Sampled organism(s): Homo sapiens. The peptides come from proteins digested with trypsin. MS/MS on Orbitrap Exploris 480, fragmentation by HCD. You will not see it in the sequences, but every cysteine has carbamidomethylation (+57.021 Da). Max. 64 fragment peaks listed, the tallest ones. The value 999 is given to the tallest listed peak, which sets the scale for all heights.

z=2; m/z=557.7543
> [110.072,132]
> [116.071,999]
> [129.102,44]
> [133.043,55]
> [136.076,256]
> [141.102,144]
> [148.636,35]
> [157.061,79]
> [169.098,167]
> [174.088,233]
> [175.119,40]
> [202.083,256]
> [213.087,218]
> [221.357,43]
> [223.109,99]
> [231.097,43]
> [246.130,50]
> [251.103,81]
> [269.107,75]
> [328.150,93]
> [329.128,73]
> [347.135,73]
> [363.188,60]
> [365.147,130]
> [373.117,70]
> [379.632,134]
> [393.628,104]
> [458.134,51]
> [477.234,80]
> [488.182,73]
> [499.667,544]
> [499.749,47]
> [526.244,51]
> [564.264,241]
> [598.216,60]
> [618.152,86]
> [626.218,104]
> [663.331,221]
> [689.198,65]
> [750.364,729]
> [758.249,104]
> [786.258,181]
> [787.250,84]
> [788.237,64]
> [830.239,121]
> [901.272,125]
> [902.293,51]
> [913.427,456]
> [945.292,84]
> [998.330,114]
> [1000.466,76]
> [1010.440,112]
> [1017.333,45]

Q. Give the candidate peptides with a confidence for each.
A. NSYSVSNSEK 0.99

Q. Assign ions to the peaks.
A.
y7: 750.364
y8: 913.427
Y immonium: 136.076
b2: 202.083
y5: 564.264
a2: 174.088
y6: 663.331
b3: 365.147
y4: 477.234
y9: 1000.466
b3-18: 347.135
y3: 363.188
y1-18: 129.102

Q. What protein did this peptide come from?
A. Cathepsin B (CTSB, P07858), residues 228 to 237.